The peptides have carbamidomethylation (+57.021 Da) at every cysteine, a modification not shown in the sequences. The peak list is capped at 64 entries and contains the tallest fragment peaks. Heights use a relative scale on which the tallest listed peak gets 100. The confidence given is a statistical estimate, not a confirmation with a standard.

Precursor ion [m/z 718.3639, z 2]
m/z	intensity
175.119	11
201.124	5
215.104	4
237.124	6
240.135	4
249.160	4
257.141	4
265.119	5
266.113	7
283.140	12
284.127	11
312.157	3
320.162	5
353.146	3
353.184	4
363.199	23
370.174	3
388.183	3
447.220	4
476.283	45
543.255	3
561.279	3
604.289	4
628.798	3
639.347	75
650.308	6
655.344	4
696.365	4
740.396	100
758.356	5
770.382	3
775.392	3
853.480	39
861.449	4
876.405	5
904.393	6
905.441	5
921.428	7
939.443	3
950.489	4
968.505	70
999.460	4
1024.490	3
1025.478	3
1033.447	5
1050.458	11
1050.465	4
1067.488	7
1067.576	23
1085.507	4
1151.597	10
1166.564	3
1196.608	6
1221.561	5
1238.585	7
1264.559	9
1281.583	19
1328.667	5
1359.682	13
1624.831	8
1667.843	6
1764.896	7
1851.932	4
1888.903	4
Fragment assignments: 175.119 is y1, 655.344 is y6, 770.382 is y7, 353.184 is b4
Proposed peptides: {"[-17.0265]-QIAGAELDAPTPNR": "60%"}
Precursor neutral mass: 1434.713 Da

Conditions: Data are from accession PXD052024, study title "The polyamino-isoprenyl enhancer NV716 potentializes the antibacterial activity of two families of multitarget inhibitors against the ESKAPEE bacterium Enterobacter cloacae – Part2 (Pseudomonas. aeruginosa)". Biological source: Pseudomonas aeruginosa BWHPSA046. Recorded for this sample: strain: PAO1; material: total cell lysate; extract: streptavidin enrichment of desthiobiotin-clicked proteins. Digestion enzyme: trypsin. Measured on Q Exactive Plus. Charge deconvolution was applied to those fragments whose charge was readable.